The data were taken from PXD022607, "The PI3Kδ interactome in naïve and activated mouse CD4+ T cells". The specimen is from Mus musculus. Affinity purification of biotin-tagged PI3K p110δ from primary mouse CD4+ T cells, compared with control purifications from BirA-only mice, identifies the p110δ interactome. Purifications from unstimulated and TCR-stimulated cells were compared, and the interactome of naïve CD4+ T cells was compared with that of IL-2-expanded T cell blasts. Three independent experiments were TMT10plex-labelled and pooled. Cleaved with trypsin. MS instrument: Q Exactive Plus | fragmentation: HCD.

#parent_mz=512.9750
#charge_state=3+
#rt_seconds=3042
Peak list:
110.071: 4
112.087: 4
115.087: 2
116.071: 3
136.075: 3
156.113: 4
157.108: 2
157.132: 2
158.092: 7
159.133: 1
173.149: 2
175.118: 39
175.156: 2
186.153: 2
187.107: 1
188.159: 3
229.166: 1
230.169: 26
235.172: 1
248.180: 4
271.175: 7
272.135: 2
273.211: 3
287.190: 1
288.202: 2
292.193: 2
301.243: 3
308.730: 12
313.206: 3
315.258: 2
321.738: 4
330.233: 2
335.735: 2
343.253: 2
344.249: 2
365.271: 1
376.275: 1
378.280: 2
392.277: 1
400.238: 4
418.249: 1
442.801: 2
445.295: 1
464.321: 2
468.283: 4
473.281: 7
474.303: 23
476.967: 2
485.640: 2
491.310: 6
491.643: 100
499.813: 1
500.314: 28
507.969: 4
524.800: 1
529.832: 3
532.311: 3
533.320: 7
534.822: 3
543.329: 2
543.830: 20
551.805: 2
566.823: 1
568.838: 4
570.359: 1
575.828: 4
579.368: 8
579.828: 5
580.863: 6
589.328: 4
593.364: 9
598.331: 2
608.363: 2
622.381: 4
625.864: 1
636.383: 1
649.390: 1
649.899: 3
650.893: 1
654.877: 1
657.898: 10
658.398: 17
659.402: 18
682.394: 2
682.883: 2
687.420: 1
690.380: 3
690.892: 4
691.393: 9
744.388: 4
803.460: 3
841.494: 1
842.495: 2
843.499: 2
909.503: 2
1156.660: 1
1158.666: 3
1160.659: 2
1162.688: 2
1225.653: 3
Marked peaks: 175.118 = y1+ +R, 288.202 = y2+ +L, 474.303 = y4+ +SV, 589.328 = y5+ +D, 690.380 = y6+ +T, 803.460 = y7+ +L, 580.863 = y8++ +K[TMT6plex], 532.311 = b5++, 575.828 = b6++ +S, 157.108 = y1-H2O+, 158.092 = y1-NH3+, 271.175 = y2-NH3+, 566.823 = b6-H2O++, 491.643 = precursor-CH4SO+++, 112.087 = immonium R-NH3, 230.169 = tag ion
Assignment: [TMT6plex]-M[Oxidation]K[TMT6plex]LTDSVLR [99%]
PTMs: a TMT 6/10/11-plex tag on the N-terminus, oxidation on M1 and a TMT 6/10/11-plex tag on K2; Elemental formula: C61[13C]8H123N15[15N]2O19S; Calculated monoisotopic mass: 1535.9111 Da; Mass error: -5.1 ppm; Cleavages seen: 8 of 8; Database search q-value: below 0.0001; Protein's organism: Mus musculus; Residues whose order the peaks leave open: none